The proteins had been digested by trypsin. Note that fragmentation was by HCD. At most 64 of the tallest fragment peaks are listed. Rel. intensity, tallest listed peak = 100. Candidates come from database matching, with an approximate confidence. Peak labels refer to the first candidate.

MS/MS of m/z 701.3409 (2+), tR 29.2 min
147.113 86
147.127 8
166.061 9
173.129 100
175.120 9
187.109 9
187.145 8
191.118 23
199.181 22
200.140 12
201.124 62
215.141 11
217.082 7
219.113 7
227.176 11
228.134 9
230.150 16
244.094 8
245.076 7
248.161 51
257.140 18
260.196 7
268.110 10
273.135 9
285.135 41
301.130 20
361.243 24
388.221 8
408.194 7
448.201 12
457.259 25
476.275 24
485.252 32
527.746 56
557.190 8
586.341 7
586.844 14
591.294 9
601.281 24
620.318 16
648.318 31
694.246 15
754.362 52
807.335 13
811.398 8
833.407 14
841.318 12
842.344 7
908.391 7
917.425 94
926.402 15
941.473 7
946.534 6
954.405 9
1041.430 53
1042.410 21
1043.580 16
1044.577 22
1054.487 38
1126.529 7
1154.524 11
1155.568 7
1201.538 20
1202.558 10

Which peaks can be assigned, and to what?
y1 +K (147.11), y2 +T (248.16), y3 +L (361.24), y4 +D (476.28), y5 +D (591.29), y6 +Y (754.36), y7 +Y (917.43), y8 +H (1054.49), y8^2+ (527.75), y9^2+ +F (601.28), b2 +SL (201.12), b4 +FH (485.25), b5 +Y (648.32), b7 +YD (926.40), b8 +D (1041.43), b9 +L (1154.52), y2-H2O (230.15), b7-H2O (908.39), a2 (173.13), a4 (457.26), a5 (620.32), int. LT-CO (187.15), int. LT (215.14), int. FH-CO (257.14), int. HY-CO (273.14), int. FH (285.14), int. HY (301.13), int. FHY (448.20), int. YYDD (557.19)

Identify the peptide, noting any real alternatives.
1. SLFHYYDDLTK - 99%

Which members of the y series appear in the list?
y1, y2, y3, y4, y5, y6, y7, y8 and y9.